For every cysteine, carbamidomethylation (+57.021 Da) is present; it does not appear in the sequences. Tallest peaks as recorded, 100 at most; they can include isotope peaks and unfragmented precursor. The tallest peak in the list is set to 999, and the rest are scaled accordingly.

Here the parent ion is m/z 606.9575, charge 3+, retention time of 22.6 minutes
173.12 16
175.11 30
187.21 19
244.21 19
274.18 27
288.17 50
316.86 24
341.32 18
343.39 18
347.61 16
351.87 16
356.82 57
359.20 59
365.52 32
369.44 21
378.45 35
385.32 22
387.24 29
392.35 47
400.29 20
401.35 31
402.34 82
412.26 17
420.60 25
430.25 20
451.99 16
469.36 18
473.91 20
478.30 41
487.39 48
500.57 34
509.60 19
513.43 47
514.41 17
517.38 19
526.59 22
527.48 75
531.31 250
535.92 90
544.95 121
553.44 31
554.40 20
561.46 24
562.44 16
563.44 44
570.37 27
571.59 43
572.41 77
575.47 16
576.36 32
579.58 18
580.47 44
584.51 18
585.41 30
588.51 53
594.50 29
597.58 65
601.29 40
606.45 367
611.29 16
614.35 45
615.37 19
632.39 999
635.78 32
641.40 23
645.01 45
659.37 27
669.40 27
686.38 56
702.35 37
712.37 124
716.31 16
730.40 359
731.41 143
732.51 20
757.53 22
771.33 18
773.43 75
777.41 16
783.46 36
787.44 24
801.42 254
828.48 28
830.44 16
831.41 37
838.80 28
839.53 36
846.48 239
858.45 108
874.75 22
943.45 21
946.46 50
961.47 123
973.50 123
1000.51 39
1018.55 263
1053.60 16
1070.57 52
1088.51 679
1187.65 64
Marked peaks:
175.11 → y1 +R
274.18 → y2 +V
402.34 → y3 +Q
531.31 → y4 +E
632.39 → y5 +T
731.41 → y6 +V
846.48 → y7 +D
961.47 → y8 +D
1018.55 → y9 +G
400.29 → b4
572.41 → b6 +GD
730.40 → b8 +GT
801.42 → b9 +A
401.35 → b9 2+
858.45 → b10 +G
973.50 → b11 +D
487.39 → b11 2+
1088.51 → b12 +D
544.95 → b12 2+
1187.65 → b13 +V
594.50 → b13 2+
645.01 → b14 2+ +T
614.35 → y5-H2O
828.48 → y7-H2O
943.45 → y8-H2O
712.37 → b8-H2O
783.46 → b9-H2O
535.92 → b12-H2O 2+
615.37 → y5-H2O 13C
732.51 → y6 13C
What it could be:
1) AATRGDGTAGDDVTEQVR | 0.99
PTMs: none
Chemical formula: C71H119N25O31
Bond coverage: 12 of 17
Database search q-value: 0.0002
Stretches of unproven order: A1-R4, G5-D6, G7-T8

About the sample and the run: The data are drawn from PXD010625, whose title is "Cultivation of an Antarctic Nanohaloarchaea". Sample details: run type: fraction series; organism: Candidatus Nanohaloarchaeum antarcticus with Halorubrum lacusprofundi (enrichment co-culture); material: cells (whole cell protein extract); extract: SDS-PAGE gel slice, in-gel trypsin digest; fraction: gel slice 95-175 kDa. The peptides come from proteins digested with trypsin. The mass spectrometer was Orbitrap Fusion Lumos. Low-resolution MS/MS; allow 0.5 m/z on fragment masses.